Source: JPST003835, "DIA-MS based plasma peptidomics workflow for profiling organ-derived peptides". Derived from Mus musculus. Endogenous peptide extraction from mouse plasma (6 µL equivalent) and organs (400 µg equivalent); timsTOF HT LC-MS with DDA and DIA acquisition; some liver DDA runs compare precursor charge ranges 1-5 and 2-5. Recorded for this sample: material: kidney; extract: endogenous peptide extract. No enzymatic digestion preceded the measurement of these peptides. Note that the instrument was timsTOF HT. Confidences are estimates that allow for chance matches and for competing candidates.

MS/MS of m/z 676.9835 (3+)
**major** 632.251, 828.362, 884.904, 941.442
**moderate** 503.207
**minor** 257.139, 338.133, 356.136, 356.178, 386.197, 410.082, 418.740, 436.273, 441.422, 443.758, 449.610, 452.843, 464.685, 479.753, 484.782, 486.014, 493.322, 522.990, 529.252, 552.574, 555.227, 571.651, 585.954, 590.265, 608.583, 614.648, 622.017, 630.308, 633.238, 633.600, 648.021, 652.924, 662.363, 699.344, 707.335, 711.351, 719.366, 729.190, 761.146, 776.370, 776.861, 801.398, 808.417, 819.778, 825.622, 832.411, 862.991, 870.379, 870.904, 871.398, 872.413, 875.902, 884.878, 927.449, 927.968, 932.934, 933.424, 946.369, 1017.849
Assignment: MSHFEPSEYIRYDLLE (90%)
PTMs: none
Precursor error: -0.6 ppm
Share of listed intensity explained: 63%
Bonds covered: 7 of 15
Stretches of unproven order: M1-H3, P6-I10, R11-D13
Assignments: y6 at 808.417, y11++ at 699.344, b3 at 356.136, b4 at 503.207, b5 at 632.251, b13++ at 828.362, b14++ at 884.904, b15++ at 941.442, b3-H2O at 338.133, b14-H2O++ at 875.902, b15-NH3++ at 932.934